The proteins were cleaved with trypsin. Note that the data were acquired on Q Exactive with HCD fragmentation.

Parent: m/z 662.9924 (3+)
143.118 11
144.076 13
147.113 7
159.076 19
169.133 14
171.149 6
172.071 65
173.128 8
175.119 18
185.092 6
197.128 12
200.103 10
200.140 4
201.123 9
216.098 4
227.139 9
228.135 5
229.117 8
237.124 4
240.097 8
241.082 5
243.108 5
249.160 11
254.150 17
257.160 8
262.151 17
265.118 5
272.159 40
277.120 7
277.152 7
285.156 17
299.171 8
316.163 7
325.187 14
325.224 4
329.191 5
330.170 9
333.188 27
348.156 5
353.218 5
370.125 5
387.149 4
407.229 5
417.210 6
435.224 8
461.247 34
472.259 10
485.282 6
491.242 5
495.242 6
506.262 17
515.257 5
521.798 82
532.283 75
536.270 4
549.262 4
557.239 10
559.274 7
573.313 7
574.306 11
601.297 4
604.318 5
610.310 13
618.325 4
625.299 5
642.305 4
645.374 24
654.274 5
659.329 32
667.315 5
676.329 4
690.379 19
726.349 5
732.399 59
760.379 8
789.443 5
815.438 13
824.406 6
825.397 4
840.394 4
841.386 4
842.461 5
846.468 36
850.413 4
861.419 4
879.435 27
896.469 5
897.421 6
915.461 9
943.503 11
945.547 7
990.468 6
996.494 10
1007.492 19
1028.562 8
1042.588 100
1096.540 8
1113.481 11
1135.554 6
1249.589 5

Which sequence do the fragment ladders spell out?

With a charge of 3+, the precursor at m/z 662.9924 amounts to 1985.955 Da as a neutral molecule.

Reading the y ions from the C-terminus, with water plus a proton (19.018) as the start:
y1 175.119: +156.101 = R
y2 262.151: +87.032 = S
y3 333.188: +71.037 = A
y4 461.247: +128.059 = Q
y5 532.283: +71.036 = A
y7 732.399: +200.116 = a gap consistent with L/I + S, or T + V
y8 879.435: +147.036 = M(+15.99)
y9 1007.492: +128.057 = Q
y10 1135.554: +128.062 = Q
y11 1249.589: +114.035 = N
Going from the last y ion to the whole peptide (MH+): 737.37 = a gap that this step does not resolve

Beginning at a proton (1.007), read the b ions from the N-terminus:
b2 159.076: +158.069 = a gap consistent with A + S, or G + T
b3 272.159: +113.083 = L/I
b4 435.224: +163.065 = Y
b5 536.270: +101.046 = T

Between the cleavages of b 536.270 and y 1249.589, by the precursor mass: 202.11 = maybe T + T

Putting the steps together: [gap 158.069]LYT[gap 202.11]NQQM(ox)[gap 200.116]AQASR. This is not a full sequence. L = Leu or Ile.

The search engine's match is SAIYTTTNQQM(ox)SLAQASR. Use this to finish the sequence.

Gap 158.069 -> SA (158.069)
Gap 202.11 -> TT (202.095)
Gap 200.116 -> SL (200.116)
Peptide mass: 1985.948 Da (calculated).

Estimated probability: 0.99
Ions assigned:
175.119: y1
262.151: y2
333.188: y3
461.247: y4
532.283: y5
732.399: y7
879.435: y8
1007.492: y9
1135.554: y10
1249.589: y11
625.299: y11^2
726.349: y13^2
159.076: b2
272.159: b3
435.224: b4
536.270: b5
316.163: y3-NH3
515.257: y5-NH3
815.438: y8-CH4SO
861.419: y8-H2O
990.468: y9-NH3
495.242: y9-H2O^2
559.274: y10-H2O^2
667.315: y12-NH3^2
254.150: b3-H2O
417.210: b4-H2O
407.229: a4
348.156: int M(ox)SL